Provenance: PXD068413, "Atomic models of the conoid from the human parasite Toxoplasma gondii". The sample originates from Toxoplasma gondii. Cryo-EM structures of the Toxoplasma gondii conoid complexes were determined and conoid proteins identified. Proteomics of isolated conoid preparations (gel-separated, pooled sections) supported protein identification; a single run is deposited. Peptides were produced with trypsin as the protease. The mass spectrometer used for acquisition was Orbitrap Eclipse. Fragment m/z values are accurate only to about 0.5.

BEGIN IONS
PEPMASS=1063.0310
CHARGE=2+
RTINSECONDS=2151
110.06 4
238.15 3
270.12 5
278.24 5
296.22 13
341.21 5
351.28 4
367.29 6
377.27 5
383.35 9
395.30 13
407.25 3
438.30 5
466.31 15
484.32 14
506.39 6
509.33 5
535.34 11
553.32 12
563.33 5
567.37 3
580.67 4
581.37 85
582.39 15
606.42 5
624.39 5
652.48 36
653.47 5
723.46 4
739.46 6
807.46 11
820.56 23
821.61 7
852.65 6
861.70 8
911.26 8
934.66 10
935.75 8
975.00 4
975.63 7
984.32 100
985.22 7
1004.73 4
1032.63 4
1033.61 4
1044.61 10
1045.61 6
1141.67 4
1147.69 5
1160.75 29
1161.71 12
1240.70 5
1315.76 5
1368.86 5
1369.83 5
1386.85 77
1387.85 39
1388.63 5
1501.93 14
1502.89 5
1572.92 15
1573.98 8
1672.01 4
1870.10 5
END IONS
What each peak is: 110.06 (immonium H) | 238.15 (b3-H2O) | 383.35 (y3) | 466.31 (y4-H2O) | 484.32 (y4) | 535.34 (b6-H2O) | 553.32 (b6) | 606.42 (b7-H2O) | 624.39 (b7) | 652.48 (y6) | 653.47 (y6 iso1) | 723.46 (y7) | 739.46 (b8) | 820.56 (y8) | 821.61 (y8 iso1) | 934.66 (y9) | 984.32 (y19++) | 1044.61 (b11-H2O) | 1160.75 (y11) | 1161.71 (y11 iso1) | 1368.86 (y13-H2O) | 1369.83 (y13-NH3) | 1386.85 (y13) | 1387.85 (y13 iso1) | 1501.93 (y14) | 1502.89 (y14 iso1) | 1572.92 (y15) | 1573.98 (y15 iso1) | 1672.01 (y16) | 1870.10 (y18)
Peptide: ASPPTVADPEPENPAPATHVK
Reliability: confident, 98%
PTMs: none; Molecular formula: C93H145N25O32; Calculated monoisotopic mass: 2124.0487 Da; Matched intensity: 63%; Cleavages seen: 13 of 20; Protein: Uncharacterized protein (TGME49_238380, A0A125YKM9); Location: 140-160; Precursor neutral mass: 2124.047 Da; Order taken from the database: A1-S2, P4-T5, P9-E10, P11-E12, P16-A17, H19-K21